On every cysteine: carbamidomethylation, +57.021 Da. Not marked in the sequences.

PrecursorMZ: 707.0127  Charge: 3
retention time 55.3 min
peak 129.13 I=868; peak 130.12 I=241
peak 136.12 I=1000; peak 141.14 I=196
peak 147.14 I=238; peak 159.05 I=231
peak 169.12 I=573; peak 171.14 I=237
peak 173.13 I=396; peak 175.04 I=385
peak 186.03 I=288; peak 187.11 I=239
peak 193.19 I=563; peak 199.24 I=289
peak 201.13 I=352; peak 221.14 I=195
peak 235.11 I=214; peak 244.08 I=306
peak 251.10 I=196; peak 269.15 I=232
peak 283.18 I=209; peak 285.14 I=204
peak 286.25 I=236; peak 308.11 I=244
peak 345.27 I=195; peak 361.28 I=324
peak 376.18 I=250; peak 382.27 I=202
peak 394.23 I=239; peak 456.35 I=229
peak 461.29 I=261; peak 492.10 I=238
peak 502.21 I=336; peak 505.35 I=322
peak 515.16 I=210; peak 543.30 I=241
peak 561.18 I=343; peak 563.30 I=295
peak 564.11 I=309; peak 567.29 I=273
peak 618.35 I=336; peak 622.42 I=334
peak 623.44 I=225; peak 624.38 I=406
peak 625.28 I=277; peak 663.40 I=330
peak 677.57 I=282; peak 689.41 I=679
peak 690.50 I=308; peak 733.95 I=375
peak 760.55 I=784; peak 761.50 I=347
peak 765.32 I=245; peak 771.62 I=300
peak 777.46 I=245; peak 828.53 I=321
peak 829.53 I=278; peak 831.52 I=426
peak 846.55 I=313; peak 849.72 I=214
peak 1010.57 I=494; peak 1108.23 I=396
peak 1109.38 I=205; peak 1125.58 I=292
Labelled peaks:
* 175.04 = y1 +R
* 376.18 = y3 +NS
* 505.35 = y4 +E
* 618.35 = y5 +L
* 689.41 = y6 +A
* 345.27 = y6^2
* 760.55 = y7 +A
* 831.52 = y8 +A
* 171.14 = b2 +IG
* 456.35 = b4 +RE
* 624.38 = b6 +PA
* 361.28 = b7^2 +P
* 1010.57 = b10 +MSA
* 1125.58 = b11 +D
* 563.30 = b11^2
* 136.12 = Y immonium
* 690.50 = y6 iso1
* 761.50 = y7 iso1
Best candidate: IGREPAPMSADYAAALENSR (0.99)
PTMs: none
Chemical formula: C89H143N27O31S
Intensity explained: 35%
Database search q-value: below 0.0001
Residues whose order the peaks leave open: I1-G2, R3-E4, P5-A6, M8-A10, N18-S19

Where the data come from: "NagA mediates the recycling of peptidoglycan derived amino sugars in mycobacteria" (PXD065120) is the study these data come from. Taxon: Mycolicibacterium smegmatis. The sample: material: whole cells; medium: Middlebrook 7H9; time: mid-exponential phase (OD600 0.8); genotype: wild type. Protease: trypsin. Instrument: Orbitrap Fusion. Fragment tolerance: 0.5 m/z.